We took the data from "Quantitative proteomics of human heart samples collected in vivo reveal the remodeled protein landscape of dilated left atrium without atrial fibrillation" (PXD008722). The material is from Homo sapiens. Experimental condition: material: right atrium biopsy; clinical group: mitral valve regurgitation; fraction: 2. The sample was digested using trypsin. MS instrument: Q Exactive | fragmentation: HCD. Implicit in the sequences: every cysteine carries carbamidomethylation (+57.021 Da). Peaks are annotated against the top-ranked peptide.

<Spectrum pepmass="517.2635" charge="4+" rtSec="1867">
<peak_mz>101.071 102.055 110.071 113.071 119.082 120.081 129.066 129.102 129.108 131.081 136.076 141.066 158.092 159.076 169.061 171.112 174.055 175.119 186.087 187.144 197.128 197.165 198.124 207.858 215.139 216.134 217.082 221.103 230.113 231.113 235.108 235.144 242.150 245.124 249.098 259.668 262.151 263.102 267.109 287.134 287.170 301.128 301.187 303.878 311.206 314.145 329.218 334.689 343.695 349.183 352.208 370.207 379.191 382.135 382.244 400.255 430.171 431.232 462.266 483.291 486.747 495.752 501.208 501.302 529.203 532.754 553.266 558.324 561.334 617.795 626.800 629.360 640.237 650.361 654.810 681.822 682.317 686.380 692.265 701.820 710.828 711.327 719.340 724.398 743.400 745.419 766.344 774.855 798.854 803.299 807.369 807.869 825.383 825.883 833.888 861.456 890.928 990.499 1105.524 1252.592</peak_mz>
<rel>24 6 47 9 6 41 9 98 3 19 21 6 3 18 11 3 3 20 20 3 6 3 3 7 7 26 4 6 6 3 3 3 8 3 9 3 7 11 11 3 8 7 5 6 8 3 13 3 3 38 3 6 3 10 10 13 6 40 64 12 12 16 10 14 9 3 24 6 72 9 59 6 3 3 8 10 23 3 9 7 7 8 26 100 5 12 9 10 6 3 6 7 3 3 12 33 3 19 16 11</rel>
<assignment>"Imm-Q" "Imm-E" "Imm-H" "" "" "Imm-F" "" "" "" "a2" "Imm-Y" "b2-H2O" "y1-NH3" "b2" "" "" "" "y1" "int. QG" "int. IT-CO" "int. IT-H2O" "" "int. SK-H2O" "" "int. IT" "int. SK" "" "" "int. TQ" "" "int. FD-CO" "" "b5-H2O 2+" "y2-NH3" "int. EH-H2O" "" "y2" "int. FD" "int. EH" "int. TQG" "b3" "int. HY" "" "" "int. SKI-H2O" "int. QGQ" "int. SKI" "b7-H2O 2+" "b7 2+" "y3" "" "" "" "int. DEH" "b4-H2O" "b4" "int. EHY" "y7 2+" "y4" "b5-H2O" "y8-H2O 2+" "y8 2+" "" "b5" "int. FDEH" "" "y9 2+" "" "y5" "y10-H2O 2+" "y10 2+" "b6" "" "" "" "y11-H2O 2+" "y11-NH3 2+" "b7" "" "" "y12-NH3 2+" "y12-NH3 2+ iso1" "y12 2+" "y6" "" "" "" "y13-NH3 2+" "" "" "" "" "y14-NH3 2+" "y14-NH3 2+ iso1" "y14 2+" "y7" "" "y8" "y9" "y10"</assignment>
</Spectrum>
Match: ASKITQGQFDEHYVLSSR
Probability: 0.99
Close rivals: none
Modifications: none | Formula: C90H140N26O30 | Calculated monoisotopic mass: 2065.0229 Da | Cleavages seen: 16 of 17 | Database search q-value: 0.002 | Source protein: Creatine kinase S-type, mitochondrial (CKMT2, P17540) | Position in protein: 147-164 | Taxon: Homo sapiens | Specificity: one end was not made by the enzyme | Residues whose order the peaks leave open: A1-S2